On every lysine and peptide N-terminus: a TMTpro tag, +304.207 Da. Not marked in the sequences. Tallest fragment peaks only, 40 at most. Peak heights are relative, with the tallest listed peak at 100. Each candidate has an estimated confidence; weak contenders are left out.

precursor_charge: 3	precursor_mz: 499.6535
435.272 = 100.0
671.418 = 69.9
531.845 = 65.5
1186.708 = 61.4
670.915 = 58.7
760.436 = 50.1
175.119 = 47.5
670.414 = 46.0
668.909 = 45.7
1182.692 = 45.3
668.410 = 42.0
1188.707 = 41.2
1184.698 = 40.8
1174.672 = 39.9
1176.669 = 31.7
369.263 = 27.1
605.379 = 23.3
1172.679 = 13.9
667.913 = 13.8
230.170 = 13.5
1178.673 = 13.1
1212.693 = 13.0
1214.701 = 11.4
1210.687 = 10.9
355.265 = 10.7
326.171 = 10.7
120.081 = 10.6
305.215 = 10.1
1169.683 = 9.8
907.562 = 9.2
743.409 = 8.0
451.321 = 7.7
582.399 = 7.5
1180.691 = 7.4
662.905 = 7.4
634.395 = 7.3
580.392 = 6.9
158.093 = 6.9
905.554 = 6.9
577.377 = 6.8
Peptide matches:
  KPLDFLR | highly likely, 90%
Modified residues: only the fixed ones | Calculated mass: 1495.9372 Da | Protein: Large ribosomal subunit protein bL33m (MRPL39, P36533) | Taxon: Saccharomyces cerevisiae | Measured neutral mass: 1495.939 Da | Order not fixed by the main ion series: P2-D4
Peak assignments: 120.081: imm(F), 158.093: y1-NH3, 175.119: y1, 305.215: tag ion, 326.171: internal PLD, 369.263: b1^2, 435.272: y3, 531.845: b4^2, 605.379: b5^2, 743.409: y6-NH3, 760.436: y6

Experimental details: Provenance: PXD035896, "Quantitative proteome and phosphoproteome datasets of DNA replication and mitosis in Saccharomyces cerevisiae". The sample was prepared from Saccharomyces cerevisiae. The sample: strain: W303; material: cells; genotype: wild type; medium: YEPD (yeast extract, peptone, glucose); method: TMT isobaric labelling. Proteolysis was carried out with trypsin. Note that fragmentation was by HCD.